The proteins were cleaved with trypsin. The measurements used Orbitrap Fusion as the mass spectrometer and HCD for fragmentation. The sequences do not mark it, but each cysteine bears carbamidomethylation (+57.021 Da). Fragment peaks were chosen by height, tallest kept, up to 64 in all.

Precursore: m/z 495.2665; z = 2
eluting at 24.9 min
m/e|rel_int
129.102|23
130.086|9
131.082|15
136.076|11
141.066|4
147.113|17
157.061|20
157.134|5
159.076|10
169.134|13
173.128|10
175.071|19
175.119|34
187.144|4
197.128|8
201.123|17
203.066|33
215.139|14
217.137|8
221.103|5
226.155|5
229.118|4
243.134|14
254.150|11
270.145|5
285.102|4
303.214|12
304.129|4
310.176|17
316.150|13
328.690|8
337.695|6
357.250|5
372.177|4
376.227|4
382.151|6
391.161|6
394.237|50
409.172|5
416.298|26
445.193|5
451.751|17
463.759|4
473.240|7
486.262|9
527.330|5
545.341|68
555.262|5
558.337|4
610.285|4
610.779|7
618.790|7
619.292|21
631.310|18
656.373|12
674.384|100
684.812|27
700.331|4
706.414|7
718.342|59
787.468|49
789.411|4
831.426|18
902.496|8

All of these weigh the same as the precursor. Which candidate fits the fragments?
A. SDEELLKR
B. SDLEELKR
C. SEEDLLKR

Answer: B
Matching b and y ions: 8 for A, 13 for B and 5 for C.

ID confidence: firm, 99%
What each peak is:
ion	m/z
a(2)	175.071
y(1)	175.119
internal DL-CO	201.123
b(2)	203.066
internal LE-CO	215.139
internal DL	229.118
internal LE	243.134
y(2)	303.214
b(3)	316.150
y(5)-H2O++	328.690
y(5)++	337.695
internal LEE	372.177
y(6)++	394.237
y(3)	416.298
b(4)	445.193
y(7)++	451.751
p-H2O++	486.262
y(4)-H2O	527.330
y(4)	545.341
y(5)-H2O	656.373
y(5)	674.384
y(6)	787.468
y(7)	902.496